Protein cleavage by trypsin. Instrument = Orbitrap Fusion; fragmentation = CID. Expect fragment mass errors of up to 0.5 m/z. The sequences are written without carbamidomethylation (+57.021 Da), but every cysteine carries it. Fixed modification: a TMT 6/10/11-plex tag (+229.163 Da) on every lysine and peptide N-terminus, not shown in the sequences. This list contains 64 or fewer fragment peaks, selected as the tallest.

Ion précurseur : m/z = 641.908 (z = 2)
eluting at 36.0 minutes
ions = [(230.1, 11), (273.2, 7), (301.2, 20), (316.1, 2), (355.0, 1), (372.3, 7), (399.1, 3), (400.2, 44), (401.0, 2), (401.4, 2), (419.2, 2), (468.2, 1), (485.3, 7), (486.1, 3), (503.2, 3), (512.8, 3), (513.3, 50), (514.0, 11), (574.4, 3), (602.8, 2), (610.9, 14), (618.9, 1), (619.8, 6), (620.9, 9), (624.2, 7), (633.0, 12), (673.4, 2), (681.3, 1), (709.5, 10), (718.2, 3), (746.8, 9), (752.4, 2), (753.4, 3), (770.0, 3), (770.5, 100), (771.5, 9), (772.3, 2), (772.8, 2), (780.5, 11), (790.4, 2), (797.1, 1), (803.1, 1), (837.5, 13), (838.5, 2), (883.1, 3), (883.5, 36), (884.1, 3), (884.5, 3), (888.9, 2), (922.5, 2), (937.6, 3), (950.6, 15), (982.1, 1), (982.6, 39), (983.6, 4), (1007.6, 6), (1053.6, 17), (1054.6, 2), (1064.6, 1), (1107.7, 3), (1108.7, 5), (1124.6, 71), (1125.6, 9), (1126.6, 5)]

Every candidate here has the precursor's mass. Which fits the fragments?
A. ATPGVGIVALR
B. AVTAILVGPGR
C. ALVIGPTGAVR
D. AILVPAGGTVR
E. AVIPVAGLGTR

Which one? E, AVIPVAGLGTR.

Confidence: high
Assignments: y8 = 770.5; b3 = 513.3; b2 = 400.2; y10 = 982.6; y9 = 883.5; b1 = 301.2; b8 = 950.6; b7 = 837.5; precursor-H2O++ = 633.0; b6 = 780.5; b5 = 709.5; y8 M+1 = 771.5; a2 = 372.3; a1 = 273.2; b9 = 1007.6; b10 = 1108.7; y10 M+1 = 983.6; y8-NH3 = 753.4; y6 = 574.4; y5 = 503.2; y3-NH3 = 316.1; y8-H2O = 752.4; y7 = 673.4; b7 M+1 = 838.5